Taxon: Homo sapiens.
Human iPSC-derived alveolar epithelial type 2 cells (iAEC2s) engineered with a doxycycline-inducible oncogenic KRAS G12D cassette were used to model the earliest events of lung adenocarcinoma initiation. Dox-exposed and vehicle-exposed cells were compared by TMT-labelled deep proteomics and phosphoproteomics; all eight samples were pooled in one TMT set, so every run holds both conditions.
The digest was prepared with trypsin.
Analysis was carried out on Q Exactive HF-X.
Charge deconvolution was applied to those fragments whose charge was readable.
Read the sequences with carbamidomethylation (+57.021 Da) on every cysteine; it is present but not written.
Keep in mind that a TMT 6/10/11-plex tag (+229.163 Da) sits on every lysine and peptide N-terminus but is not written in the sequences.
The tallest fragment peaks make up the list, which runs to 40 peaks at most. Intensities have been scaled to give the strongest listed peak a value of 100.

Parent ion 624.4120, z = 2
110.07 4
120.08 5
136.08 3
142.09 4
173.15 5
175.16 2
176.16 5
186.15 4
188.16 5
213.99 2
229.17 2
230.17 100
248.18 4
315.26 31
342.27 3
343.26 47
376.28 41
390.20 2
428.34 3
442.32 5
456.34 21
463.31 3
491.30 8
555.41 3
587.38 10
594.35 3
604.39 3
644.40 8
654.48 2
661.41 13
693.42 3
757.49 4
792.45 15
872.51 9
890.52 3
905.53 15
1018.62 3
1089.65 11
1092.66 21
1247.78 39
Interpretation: IVIVMSK
Assignment confidence: uncertain
Other possibilities: LVLVMSK - uncertain
Leucine and isoleucine cannot be told apart here.
Neutral mass: 1246.809 Da
Fragment ions, assuming the first:
| m/z | ion |
|---|---|
| 230.17 | tag ion |
| 315.26 | a1 |
| 343.26 | b1 |
| 376.28 | y1 |
| 442.32 | b2 |
| 463.31 | y2 |
| 555.41 | b3 |
| 594.35 | y3 |
| 654.48 | b4 |
| 693.42 | y4 |